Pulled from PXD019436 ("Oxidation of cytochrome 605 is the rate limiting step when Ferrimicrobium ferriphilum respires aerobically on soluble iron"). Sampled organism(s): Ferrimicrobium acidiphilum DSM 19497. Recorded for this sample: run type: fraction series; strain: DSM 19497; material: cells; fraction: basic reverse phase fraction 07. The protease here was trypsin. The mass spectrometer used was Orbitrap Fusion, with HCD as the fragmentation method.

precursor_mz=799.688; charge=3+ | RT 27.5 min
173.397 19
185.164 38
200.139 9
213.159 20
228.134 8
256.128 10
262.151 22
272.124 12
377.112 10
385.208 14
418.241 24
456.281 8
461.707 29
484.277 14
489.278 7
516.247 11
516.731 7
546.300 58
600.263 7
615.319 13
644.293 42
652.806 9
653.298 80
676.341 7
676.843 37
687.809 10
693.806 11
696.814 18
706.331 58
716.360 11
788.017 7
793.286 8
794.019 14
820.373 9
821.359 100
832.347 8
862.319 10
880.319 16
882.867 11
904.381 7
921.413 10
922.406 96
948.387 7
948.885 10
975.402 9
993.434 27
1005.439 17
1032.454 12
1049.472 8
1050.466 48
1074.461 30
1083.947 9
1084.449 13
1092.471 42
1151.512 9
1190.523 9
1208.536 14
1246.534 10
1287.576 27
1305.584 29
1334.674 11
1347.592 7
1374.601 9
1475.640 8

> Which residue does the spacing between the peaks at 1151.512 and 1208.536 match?
gap=57.024; residue=glycine (G); residue mass=57.021

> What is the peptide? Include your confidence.
LVN(+0.98)GVMTC(+57.02)ESPGTGATN(+0.98)C(+57.02)GAGVSR (probable)

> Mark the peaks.
262.151 → y2
418.241 → y4
489.278 → y5
546.300 → y6
706.331 → y7
821.359 → y8
922.406 → y9
461.707 → y9^2+
993.434 → y10
1050.466 → y11
1151.512 → y12
1208.536 → y13
1305.584 → y14
653.298 → y14^2+
696.814 → y15^2+
213.159 → b2
385.208 → b4
484.277 → b5
615.319 → b6
716.360 → b7
1005.439 → b9
1092.471 → b10
1246.534 → b12
1347.592 → b13
1475.640 → b15
1032.454 → y11-H2O
516.731 → y11-H2O^2+
1190.523 → y13-H2O
1287.576 → y14-H2O
644.293 → y14-H2O^2+
1374.601 → y15-H2O
687.809 → y15-H2O^2+
832.347 → y17-H2O^2+
882.867 → y18-H2O^2+
948.387 → y19-H2O^2+
948.885 → y19-NH3^2+
1083.947 → y22-H2O^2+
1084.449 → y22-NH3^2+
1074.461 → b10-H2O
185.164 → a2
456.281 → a5
794.019 → precursor-NH3^3+
228.134 → int AGV
256.128 → int PGT
272.124 → int VN(+0.98)G
377.112 → int C(+57.02)ES

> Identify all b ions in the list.
b2, b4, b5, b6, b7, b9, b10, b12, b13 and b15.

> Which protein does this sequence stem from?
Periplasmic oligopeptide-binding protein (oppA, A0A0D8FXN5), residues 436 to 459.

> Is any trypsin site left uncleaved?
Missed cleavages: none.